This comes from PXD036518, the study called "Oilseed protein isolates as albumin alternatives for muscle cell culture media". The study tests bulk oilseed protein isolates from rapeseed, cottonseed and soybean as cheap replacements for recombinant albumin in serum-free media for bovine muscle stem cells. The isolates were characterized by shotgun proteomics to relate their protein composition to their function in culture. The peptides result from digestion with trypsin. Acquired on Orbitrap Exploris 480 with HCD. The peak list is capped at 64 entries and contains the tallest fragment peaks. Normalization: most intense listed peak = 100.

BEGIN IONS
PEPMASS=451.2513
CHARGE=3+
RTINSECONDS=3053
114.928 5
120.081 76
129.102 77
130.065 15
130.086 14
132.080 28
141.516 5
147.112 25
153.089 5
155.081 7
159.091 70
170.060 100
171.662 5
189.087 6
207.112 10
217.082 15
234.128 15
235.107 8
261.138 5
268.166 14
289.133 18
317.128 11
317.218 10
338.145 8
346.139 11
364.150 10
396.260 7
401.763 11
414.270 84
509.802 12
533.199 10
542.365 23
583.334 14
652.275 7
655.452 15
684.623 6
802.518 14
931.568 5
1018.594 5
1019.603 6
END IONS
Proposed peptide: WFSEFLKPGLK [confident, 99%]
Chemical formula: C68H98N14O15
Monoisotopic mass: 1350.7336 Da
Error: -1.1 ppm
Explained intensity: 69%
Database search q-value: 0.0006
Peak assignments: {"147.112": "y1 +K", "317.218": "y3 +GL", "414.270": "y4 +P", "542.365": "y5 +K", "655.452": "y6 +L", "802.518": "y7 +F", "401.763": "y7^2", "931.568": "y8 +E", "1018.594": "y9 +S", "509.802": "y9^2", "583.334": "y10^2 +F", "129.102": "y1-H2O", "130.086": "y1-NH3", "396.260": "y4-H2O", "155.081": "internal-PG", "189.087": "internal-SE-CO", "207.112": "internal-FS-CO", "217.082": "internal-SE", "235.107": "internal-FS", "268.166": "internal-PGL", "346.139": "internal-FSE-H2O", "364.150": "internal-FSE", "120.081": "imm. F", "159.091": "imm. W", "1019.603": "y9 isotope"}